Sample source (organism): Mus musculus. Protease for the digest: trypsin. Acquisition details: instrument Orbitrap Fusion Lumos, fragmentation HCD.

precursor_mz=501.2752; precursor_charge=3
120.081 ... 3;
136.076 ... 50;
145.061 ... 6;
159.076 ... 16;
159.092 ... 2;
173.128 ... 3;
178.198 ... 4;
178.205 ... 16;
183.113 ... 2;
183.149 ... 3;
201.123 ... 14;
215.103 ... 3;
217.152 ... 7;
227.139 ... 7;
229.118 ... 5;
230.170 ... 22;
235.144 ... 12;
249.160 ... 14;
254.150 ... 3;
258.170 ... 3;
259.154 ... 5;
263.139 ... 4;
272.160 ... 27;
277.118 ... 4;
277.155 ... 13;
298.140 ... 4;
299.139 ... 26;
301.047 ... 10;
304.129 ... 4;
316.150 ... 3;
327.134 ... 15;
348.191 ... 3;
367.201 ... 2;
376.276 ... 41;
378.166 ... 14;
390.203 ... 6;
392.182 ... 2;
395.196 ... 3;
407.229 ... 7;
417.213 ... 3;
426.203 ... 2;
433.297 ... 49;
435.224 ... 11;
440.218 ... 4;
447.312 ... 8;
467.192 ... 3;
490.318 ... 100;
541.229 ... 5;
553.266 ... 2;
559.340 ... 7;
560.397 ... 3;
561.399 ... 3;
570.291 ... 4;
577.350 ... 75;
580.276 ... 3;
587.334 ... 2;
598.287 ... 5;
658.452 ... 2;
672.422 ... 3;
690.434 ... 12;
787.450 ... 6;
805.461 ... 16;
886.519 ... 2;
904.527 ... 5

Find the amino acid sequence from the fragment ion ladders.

The precursor ion at m/z 501.2752 carries charge 3+, so its neutral mass is 1500.804 Da.

For the y series, read from the C-terminus and start from water plus a proton (19.018):
y1 376.276: +357.258 = K(+229.16)
y2 433.297: +57.021 = G
y3 490.318: +57.021 = G
y4 577.350: +87.032 = S
y5 690.434: +113.084 = L/I
y6 805.461: +115.027 = D
y7 904.527: +99.066 = V
Subtract the last y ion from the whole peptide (MH+): 597.28 = a gap of unknown composition

From a start of one proton (1.007), the b ions read from the N-terminal end:
b2 159.076: +158.069 = perhaps A + S, or G + T (order unknown)
b3 272.160: +113.084 = L/I
b4 435.224: +163.064 = Y
b5 598.287: +163.063 = Y

Result: <gap 158.069>LYYVDLSGGK[TMT6plex], incomplete where a mass is shown. Leu and Ile weigh the same, so both are written L.

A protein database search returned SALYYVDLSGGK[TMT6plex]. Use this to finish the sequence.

158.069 = SA (calculated 158.069)
The whole peptide comes to 1500.803 Da, against 1500.804 measured.

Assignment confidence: confident
Fragment annotation: 136.08 is immonium Y, 145.06 is int SG, 159.08 is b2, 173.13 is int LS-CO, 183.11 is int LS-H2O, 201.12 is int LS, 215.10 is int VD, 217.15 is y2(2+), 229.12 is int DL, 230.17 is tag ion, 235.14 is int YV-CO, 249.16 is int LY-CO, 254.15 is b3-H2O, 263.14 is int YV, 272.16 is b3, 277.16 is int LY, 298.14 is int DLS-H2O, 299.14 is int YY-CO, 316.15 is int DLS, 327.13 is int YY, 348.19 is int ALY, 376.28 is y1, 378.17 is int YVD, 407.23 is a4, 417.21 is b4-H2O, 426.20 is int YYV, 433.30 is y2, 435.22 is b4, 440.22 is int LYY, 490.32 is y3, 541.23 is int YYVD, 559.34 is y4-H2O, 570.29 is a5, 577.35 is y4, 580.28 is b5-H2O, 598.29 is b5, 672.42 is y5-H2O, 690.43 is y5, 787.45 is y6-H2O, 805.46 is y6, 886.52 is y7-H2O, 904.53 is y7